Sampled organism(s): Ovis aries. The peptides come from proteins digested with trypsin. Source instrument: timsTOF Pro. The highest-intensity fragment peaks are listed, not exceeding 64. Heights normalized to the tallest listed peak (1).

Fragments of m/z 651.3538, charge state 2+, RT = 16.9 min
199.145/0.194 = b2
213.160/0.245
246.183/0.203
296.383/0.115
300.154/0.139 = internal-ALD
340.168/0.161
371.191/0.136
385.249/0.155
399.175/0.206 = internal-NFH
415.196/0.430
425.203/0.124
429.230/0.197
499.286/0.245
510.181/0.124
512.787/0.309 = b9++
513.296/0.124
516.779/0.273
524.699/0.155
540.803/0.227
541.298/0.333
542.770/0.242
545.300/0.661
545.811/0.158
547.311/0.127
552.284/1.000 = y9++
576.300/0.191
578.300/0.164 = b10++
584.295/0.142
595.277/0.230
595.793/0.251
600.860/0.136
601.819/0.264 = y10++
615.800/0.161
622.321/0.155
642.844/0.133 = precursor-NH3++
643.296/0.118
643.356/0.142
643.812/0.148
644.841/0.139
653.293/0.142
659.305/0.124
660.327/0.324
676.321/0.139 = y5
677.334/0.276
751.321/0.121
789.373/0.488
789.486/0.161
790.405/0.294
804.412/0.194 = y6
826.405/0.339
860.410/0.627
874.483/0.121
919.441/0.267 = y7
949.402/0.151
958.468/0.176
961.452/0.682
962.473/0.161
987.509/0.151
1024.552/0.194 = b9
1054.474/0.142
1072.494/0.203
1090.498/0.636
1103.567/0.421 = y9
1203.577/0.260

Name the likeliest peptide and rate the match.
VVALDKNFHMK (prob. 0.99)

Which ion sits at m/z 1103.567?
The ion observed at m/z 1103.567 is y9. It represents the last 9 residues (ALDKNFHMK), charge 1+.

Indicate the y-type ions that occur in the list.
y5, y6, y7, y9 and y10.